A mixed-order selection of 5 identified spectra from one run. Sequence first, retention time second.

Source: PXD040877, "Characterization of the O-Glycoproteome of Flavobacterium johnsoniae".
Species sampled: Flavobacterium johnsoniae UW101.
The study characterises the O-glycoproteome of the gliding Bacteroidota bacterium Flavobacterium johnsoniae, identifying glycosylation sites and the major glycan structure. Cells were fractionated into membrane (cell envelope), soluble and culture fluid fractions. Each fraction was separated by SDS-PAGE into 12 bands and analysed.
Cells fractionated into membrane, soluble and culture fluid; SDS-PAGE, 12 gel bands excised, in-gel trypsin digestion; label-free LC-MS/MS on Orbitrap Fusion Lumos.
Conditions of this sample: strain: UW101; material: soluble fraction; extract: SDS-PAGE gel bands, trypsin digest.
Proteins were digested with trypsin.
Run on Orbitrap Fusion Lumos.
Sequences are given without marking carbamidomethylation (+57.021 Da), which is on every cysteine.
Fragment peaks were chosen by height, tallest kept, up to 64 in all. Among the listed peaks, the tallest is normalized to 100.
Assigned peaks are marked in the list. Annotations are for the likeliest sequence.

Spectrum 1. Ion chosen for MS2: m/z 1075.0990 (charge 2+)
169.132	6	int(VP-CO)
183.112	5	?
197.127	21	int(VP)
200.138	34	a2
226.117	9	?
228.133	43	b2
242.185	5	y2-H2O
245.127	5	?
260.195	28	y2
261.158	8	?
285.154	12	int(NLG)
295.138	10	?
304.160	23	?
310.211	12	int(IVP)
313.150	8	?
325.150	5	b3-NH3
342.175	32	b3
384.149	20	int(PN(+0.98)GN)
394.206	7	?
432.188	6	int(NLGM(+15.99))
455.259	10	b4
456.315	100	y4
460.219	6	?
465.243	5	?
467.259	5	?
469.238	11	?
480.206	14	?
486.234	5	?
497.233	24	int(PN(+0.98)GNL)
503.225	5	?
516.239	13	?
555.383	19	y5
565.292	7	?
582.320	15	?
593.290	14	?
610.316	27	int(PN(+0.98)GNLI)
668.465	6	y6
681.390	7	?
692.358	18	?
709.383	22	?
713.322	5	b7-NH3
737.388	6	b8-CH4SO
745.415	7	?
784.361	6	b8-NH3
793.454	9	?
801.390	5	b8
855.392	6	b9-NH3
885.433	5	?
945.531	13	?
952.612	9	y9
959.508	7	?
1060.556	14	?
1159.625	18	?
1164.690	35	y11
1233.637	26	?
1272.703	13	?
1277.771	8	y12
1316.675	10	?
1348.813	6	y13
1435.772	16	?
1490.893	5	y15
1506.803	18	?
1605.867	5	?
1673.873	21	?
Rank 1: NINLGM(+15.99)AAALPN(+0.98)GNLIVPVIK (high, 95%)
tR = 43.9 min

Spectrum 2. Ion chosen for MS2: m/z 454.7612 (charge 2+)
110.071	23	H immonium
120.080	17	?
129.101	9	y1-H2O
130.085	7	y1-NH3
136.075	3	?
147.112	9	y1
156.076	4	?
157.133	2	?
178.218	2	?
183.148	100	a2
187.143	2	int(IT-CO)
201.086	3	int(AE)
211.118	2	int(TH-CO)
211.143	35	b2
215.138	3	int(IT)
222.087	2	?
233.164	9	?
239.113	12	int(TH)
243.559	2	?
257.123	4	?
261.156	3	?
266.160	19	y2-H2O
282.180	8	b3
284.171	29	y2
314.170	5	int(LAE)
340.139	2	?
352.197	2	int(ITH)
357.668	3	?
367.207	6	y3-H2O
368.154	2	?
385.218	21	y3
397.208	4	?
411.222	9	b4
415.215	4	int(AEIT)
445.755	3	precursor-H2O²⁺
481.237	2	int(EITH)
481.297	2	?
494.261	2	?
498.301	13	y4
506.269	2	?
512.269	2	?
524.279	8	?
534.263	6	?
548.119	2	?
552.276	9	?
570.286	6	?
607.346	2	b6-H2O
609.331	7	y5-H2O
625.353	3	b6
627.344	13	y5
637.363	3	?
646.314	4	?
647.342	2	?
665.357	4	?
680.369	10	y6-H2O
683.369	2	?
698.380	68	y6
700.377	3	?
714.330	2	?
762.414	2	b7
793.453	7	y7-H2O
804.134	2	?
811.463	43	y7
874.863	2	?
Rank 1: PLAEITHK (very high, 99%)
tR = 21.1 min

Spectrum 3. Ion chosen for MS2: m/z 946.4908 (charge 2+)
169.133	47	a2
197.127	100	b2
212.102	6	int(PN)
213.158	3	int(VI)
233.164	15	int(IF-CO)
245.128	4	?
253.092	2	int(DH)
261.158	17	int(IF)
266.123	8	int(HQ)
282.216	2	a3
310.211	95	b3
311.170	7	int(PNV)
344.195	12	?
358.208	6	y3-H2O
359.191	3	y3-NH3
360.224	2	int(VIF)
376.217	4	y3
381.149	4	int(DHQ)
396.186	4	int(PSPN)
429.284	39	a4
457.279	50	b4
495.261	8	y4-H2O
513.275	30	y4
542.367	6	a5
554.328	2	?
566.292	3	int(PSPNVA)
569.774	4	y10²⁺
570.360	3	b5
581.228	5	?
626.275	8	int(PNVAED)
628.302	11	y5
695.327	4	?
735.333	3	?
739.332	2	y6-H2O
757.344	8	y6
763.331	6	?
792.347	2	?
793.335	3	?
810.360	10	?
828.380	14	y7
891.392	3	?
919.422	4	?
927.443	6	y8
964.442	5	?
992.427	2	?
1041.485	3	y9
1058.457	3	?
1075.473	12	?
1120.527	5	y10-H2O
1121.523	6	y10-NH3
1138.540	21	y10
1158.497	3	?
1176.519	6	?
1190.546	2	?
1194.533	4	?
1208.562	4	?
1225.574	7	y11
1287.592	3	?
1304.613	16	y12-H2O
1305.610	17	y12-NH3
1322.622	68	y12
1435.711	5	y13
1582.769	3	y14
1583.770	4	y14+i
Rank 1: PVIFIPSPNVAEDHQTK (very high, 99%)
tR = 33.6 min

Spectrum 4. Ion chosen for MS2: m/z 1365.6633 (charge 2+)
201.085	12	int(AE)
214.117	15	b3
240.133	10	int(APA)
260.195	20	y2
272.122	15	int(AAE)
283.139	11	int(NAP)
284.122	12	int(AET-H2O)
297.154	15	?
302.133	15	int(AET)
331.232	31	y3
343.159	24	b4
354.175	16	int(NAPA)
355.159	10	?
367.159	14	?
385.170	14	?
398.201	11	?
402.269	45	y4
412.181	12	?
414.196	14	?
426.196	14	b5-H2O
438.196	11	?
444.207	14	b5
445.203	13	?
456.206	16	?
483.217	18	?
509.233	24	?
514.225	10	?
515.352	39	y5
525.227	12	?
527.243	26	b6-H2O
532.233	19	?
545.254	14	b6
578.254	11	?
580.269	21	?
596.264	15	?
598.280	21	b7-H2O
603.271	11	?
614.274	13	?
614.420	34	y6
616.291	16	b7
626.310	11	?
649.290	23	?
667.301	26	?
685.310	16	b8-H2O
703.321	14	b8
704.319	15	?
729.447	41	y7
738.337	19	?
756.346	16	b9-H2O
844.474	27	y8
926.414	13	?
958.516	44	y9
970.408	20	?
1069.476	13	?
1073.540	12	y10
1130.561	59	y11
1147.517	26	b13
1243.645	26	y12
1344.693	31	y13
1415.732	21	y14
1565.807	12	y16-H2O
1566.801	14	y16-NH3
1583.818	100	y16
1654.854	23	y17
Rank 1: AAAETTASASTNAPAATLGDNN(+0.98)DVLAALK (very high, 98%)
tR = 38.7 min

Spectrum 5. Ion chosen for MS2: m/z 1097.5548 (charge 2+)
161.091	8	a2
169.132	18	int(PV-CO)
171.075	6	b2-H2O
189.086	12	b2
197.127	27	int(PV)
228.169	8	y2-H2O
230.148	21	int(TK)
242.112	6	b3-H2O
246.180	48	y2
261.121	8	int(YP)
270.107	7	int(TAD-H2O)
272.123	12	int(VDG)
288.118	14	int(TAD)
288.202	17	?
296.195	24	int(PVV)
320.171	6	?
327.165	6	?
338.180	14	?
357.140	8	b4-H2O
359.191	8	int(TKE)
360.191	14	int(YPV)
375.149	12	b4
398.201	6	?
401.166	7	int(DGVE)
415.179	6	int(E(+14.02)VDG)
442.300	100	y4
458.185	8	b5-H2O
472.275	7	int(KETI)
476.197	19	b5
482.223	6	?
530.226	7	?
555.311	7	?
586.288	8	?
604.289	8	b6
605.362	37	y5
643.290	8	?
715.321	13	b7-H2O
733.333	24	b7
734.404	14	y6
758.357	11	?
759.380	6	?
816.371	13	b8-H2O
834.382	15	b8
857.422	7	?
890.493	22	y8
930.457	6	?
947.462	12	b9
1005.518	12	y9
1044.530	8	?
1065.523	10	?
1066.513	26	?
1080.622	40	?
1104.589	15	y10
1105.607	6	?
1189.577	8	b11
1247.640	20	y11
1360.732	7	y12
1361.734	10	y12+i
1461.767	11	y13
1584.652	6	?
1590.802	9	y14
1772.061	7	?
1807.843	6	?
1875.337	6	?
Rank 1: STADTKETIE(+14.02)VDGVEYPVVK (high, 90%)
tR = 33.0 min